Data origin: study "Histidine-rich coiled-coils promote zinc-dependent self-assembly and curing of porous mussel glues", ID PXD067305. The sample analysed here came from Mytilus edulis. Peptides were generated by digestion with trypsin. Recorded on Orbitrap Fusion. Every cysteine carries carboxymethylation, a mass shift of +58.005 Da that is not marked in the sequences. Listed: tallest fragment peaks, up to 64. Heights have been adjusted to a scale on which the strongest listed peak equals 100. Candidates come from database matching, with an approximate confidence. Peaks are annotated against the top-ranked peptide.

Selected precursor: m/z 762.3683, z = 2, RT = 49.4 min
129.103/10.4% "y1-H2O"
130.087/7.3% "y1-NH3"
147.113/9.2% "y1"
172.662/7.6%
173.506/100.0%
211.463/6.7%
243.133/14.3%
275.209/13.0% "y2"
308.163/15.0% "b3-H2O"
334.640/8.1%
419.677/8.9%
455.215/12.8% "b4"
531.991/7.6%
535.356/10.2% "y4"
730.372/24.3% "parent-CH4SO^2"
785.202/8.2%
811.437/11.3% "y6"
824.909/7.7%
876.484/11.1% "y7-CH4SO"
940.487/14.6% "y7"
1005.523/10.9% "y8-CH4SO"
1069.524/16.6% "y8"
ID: (pyro)-QTLEEEM(ox)EFLKK
Match confidence: almost certain, 99%
Elemental formula: C67H106N14O24S
Theoretical neutral mass: 1522.7225 Da
Intensity explained: 50%
Bonds covered: 6 of 11
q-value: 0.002
Organism: Mytilus edulis
Measured neutral mass: 1522.722 Da